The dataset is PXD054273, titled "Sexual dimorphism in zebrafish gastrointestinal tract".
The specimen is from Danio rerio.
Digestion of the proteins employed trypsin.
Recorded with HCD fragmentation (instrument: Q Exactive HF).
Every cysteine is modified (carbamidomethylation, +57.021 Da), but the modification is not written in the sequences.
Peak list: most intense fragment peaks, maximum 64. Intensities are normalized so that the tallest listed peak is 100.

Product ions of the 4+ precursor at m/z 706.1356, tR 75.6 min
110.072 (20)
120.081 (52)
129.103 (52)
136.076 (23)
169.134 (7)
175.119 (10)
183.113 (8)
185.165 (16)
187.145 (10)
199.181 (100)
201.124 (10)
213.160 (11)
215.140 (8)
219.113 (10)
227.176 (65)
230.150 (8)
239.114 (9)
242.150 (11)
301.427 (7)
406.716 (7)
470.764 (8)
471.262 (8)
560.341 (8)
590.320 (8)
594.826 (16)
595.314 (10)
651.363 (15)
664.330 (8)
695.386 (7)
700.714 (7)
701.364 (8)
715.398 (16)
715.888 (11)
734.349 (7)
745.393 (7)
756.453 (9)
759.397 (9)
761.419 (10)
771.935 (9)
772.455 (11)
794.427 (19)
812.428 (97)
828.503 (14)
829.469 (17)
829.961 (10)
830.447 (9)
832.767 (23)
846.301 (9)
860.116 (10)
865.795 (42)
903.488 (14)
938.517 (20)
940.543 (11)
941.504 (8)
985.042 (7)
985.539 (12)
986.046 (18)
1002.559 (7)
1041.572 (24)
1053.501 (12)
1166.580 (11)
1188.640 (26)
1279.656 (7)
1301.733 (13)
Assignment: ILVDFDDKGYLLQIFTKPVQDRPT
Certainty: near certain, 99%
Modifications: none
Molecular formula: C131H205N31O38
Monoisotopic mass: 2820.5062 Da
Bonds covered: 15 of 23
Neutral mass: 2820.513 Da
Ion assignments: {"y7": 812.428, "y7++": 406.716, "y8++": 470.764, "y9": 1041.572, "y10": 1188.640, "y10++": 594.826, "y11": 1301.733, "y11++": 651.363, "y12++": 715.398, "y13++": 771.935, "y16++": 938.517, "y17++": 1002.559, "y19+++": 745.393, "y20+++": 794.427, "y21+++": 832.767, "y22+++": 865.795, "y23+++": 903.488, "b2": 227.176, "b10": 1166.580, "b11": 1279.656, "b16++": 941.504, "a2": 199.181, "int(LV-CO)": 185.165, "int(LV)": 213.160, "int(TK)": 230.150, "int(LQ)": 242.150, "imm(F)": 120.081, "imm(Y)": 136.076, "y8++ isotope": 471.262}